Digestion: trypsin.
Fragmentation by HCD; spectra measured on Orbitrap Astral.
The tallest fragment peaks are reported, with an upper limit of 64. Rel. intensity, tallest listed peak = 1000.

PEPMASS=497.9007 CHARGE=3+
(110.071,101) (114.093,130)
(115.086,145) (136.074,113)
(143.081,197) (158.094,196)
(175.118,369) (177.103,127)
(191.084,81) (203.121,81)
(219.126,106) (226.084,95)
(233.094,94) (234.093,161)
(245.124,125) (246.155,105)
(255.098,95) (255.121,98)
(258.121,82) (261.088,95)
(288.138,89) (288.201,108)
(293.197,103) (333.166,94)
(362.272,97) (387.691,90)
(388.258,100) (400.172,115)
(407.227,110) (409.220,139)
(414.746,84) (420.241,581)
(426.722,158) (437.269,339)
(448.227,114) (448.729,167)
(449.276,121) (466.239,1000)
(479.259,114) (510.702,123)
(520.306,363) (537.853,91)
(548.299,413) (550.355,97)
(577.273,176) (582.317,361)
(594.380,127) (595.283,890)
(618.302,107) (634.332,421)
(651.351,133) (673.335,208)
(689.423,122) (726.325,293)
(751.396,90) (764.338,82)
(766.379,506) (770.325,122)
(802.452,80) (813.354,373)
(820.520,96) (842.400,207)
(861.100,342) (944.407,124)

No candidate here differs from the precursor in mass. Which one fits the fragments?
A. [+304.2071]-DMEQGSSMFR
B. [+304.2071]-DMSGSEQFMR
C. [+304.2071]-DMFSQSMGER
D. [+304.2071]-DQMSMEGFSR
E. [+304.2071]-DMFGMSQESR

D, i.e. [+304.2071]-DQMSMEGFSR. Matching the b and y ions to the spectrum gives 2 for A, 2 for B, 2 for C, 10 for D and 2 for E.

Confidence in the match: almost certain
Ion assignments: 158.094 = y1-NH3 | 175.118 = y1 | 233.094 = int(ME-CO) | 245.124 = y2-NH3 | 261.088 = int(ME) | 409.220 = y3 | 420.241 = b1 | 448.227 = y4-H2O | 466.239 = y4 | 520.306 = a2 | 548.299 = b2 | 577.273 = y5-H2O | 595.283 = y5 | 651.351 = a3 | 726.325 = y6 | 766.379 = b4 | 813.354 = y7 | 944.407 = y8